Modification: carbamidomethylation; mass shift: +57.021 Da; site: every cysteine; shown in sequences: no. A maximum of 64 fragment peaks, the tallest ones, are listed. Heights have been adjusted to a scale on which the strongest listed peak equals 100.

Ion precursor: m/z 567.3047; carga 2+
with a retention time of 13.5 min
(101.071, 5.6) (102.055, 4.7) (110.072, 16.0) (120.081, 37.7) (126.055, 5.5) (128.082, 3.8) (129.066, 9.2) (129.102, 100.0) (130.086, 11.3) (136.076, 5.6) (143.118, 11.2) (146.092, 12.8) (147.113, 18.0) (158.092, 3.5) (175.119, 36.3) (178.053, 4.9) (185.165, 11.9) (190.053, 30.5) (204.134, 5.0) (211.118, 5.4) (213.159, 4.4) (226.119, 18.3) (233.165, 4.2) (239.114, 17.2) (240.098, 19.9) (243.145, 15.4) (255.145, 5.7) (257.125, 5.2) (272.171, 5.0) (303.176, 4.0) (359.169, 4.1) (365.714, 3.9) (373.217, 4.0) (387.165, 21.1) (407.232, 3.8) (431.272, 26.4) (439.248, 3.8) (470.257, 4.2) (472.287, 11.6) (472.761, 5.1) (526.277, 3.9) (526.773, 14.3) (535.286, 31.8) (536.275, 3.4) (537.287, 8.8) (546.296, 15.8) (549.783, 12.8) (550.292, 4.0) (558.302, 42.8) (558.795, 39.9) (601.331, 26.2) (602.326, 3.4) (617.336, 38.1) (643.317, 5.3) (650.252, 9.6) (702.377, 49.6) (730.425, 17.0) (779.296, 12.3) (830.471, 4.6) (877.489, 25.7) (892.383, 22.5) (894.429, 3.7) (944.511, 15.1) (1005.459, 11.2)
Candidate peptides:
- QQFLADKQR [0.99]
Chemical formula: C49H80N16O15; Theoretical neutral mass: 1132.5989 Da; Precursor error: -3.6 ppm; Backbone bonds with an ion: 7 of 8; Species: Homo sapiens; Precursor neutral mass: 1132.595 Da; Residues the ladder does not order: none
Fragment assignments:
- y_1, 175.119
- y_2, 303.176
- y_3, 431.272
- y_4, 546.296
- y_5, 617.336
- y_6, 730.425
- y_6²⁺, 365.714
- y_7, 877.489
- y_7²⁺, 439.248
- b_2, 257.125
- y_1-NH3, 158.092
- b_2-H2O, 239.114
- b_2-NH3, 240.098
- b_3-NH3, 387.165
- a_1, 101.071
- prec-H2O²⁺, 558.302
- prec-NH3²⁺, 558.795
- immonium F, 120.081

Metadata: Biological source: Homo sapiens. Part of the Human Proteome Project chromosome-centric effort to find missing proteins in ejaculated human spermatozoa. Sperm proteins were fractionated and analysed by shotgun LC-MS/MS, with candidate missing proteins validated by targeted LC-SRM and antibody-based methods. Sample details: material: ejaculated spermatozoa. Digestion protease: trypsin. The method of fragmentation was HCD.